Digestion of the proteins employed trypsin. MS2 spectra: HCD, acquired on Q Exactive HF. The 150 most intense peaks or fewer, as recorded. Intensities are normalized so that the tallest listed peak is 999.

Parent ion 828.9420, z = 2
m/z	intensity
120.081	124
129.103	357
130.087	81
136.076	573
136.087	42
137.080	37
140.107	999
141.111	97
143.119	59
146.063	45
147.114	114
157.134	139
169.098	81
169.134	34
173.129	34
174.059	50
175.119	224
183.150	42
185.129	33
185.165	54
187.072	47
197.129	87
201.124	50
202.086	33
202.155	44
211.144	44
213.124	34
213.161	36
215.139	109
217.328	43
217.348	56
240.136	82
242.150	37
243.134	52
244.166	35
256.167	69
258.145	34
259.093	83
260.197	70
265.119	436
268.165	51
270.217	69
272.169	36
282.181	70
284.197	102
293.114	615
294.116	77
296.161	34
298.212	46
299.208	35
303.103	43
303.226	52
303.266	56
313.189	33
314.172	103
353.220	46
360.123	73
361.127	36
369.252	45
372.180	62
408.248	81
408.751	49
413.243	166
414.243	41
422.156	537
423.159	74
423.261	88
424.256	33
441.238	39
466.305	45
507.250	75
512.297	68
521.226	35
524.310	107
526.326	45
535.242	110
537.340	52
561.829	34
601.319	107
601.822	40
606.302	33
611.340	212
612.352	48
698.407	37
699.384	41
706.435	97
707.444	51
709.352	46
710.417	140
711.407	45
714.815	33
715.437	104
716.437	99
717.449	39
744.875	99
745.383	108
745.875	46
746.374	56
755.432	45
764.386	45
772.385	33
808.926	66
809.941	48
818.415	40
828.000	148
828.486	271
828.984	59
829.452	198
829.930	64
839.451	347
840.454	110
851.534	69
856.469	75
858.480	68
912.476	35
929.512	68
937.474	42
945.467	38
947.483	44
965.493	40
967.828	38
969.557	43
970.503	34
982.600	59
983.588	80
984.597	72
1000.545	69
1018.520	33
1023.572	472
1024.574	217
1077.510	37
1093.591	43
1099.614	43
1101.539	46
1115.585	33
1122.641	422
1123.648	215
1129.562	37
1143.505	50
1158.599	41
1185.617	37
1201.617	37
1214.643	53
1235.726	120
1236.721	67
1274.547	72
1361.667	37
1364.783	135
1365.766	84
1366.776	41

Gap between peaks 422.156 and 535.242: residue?
Spacing 113.086 -> leucine or isoleucine (L/I), residue mass 113.084.

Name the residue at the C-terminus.
K (lysine).

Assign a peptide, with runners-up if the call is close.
{"YEEIVK[+56.0262]EVSTYIK": "probable"}

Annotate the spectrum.
129.103	y1-H2O
130.087	y1-NH3
136.076	immonium Y
137.080	immonium Y M+1
147.114	y1
185.165	int IV-CO
213.161	int IV
215.139	int EI-CO
243.134	int EI
259.093	int EE
260.197	y2
265.119	a2
284.197	int VK[+56.0262]
293.114	b2
294.116	b2 M+1
296.161	int K[+56.0262]E-H2O
314.172	int K[+56.0262]E
372.180	int EEI
413.243	int VK[+56.0262]E
414.243	int VK[+56.0262]E M+1
422.156	b3
423.159	b3 M+1
423.261	y3
512.297	y8²⁺
524.310	y4
526.326	int EIVK[+56.0262]
535.242	b4
561.829	y9²⁺
611.340	y5
710.417	y6
839.451	y7
840.454	y7 M+1
947.483	b7
1023.572	y8
1024.574	y8 M+1
1122.641	y9
1123.648	y9 M+1
1235.726	y10
1236.721	y10 M+1
1364.783	y11

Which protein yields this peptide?
Elongation factor 1-alpha 1 (EEF1A1, P68104), residues 167 to 179; the same sequence is also encoded elsewhere (other genes: 1).

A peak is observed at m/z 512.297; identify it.
m/z 512.297 corresponds to y8²⁺, i.e. the last 8 residues (KEVSTYIK), charge 2+.

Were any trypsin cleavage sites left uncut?
It has none.